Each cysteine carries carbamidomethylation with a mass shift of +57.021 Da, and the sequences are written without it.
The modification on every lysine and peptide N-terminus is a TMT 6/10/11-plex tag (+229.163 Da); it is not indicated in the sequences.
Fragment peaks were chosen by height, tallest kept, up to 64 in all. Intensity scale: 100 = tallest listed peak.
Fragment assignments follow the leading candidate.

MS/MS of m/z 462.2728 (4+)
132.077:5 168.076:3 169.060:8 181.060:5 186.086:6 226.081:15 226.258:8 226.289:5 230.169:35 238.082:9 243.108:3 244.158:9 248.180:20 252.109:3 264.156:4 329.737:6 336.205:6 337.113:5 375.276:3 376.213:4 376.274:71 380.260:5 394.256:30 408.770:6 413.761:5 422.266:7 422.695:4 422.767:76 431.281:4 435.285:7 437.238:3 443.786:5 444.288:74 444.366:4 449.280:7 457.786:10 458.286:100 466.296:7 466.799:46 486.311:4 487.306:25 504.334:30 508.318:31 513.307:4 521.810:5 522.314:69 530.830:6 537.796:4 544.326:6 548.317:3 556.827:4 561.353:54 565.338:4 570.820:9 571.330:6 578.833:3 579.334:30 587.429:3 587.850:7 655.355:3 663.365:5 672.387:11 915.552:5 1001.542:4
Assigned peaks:
ion	m/z
y1	376.274
y2	504.334
y3	561.353
b1	587.429
b2^2	329.737
b3^2	394.256
b4^2	422.767
b5	915.552
b5^2	458.286
b6^2	522.314
b7^2	579.334
y2-NH3	487.306
y2-NH3^2	244.158
y3-NH3	544.326
y4-NH3	672.387
b4-H2O^2	413.761
b5-H2O^2	449.280
b6-H2O^2	513.307
b7-NH3^2	570.820
b9-NH3^2	663.365
int. QG	186.086
int. QN	243.108
tag ion	230.169
Rank 1: KAEGAQNQGQK
Confidence: 99%
Competing matches: none close
Modified residues: only the fixed ones | Monoisotopic mass: 1845.0677 Da | Error: -3.0 ppm | Bond coverage: 10 of 10 | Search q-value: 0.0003 | Protein match: Ribosome-binding protein 1 (RRBP1, Q9P2E9) | Taxon: Homo sapiens

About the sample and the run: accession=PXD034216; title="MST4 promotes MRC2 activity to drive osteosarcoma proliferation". The sample was sourced from Homo sapiens. Experimental condition: strain: SaOS-2; material: osteosarcoma cells; tmt mix: MST4 overexpression and empty vector control, three replicates each. The digesting enzyme was trypsin. Fragmentation was carried out by HCD, with Orbitrap Fusion as the instrument.